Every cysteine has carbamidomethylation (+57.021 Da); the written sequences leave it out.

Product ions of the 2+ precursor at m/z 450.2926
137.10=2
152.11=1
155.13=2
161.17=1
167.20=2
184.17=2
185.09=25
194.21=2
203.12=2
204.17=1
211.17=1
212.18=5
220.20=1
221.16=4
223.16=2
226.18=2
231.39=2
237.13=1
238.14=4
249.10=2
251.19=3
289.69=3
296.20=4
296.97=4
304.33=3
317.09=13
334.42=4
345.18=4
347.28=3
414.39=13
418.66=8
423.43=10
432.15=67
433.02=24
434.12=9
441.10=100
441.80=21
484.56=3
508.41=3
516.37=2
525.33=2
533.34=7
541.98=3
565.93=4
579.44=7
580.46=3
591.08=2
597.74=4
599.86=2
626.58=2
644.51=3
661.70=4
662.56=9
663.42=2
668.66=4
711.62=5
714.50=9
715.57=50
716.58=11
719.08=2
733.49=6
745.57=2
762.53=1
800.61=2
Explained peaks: 185.09 -> y1; 533.34 -> y4; 662.56 -> y5; 238.14 -> b2; 579.44 -> b5; 715.57 -> b6; 167.20 -> y1-18; 516.37 -> y4-17; 644.51 -> y5-18; 221.16 -> b2-17; 441.10 -> precursor-18^2+; 580.46 -> b5 isotope; 663.42 -> y5 isotope; 716.58 -> b6 isotope
Candidate: AR[Label:13C(6)15N(4)]EVIK[Label:13C(6)15N(2)]R[Label:13C(6)15N(4)]
Conf.: 0.99
Chemical formula: C19[13C]18H70N4[15N]10O10 | Calculated mass: 898.5707 Da | Error: -0.0 ppm | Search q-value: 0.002

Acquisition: The sample under study is from Staphylococcus aureus subsp. aureus str. Newman. Conditions of this sample: strain: Newman; material: cells; medium: chemically defined medium without methionine; treatment: methionine addition after methionine deprivation; dose: 10 mM methionine. The protease used was trypsin. Low-resolution MS/MS; allow 0.5 m/z on fragment masses.